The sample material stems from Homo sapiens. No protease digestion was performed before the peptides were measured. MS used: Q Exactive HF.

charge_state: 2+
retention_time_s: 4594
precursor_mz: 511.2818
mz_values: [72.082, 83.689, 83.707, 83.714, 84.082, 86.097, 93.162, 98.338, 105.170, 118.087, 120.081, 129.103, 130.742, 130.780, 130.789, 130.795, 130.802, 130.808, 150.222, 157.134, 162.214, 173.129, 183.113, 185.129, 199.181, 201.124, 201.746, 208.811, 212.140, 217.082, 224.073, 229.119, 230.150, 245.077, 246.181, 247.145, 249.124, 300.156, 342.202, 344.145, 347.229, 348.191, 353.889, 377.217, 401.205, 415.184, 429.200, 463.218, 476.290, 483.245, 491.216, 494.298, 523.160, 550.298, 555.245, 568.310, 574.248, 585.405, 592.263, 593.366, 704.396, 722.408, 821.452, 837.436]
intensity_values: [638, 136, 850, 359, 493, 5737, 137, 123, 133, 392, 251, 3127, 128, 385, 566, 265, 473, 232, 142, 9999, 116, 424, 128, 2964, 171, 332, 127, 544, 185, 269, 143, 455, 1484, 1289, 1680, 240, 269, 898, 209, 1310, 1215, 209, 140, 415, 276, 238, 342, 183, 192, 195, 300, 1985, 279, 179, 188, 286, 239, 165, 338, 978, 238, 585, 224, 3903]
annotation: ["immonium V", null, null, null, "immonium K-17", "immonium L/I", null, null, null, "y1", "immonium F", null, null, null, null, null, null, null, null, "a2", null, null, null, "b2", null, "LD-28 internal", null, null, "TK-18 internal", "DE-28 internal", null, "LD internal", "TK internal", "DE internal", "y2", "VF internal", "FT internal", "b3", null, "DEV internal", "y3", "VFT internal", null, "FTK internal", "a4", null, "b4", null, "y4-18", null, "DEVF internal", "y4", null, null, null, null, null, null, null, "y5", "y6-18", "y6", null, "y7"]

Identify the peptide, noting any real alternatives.
ALDEVFTKV (99%)

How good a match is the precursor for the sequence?
The theoretical m/z is 511.2819, which gives an error of -0.1 ppm.

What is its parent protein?
Neudesin (NENF, Q9UMX5), residues 124 to 132.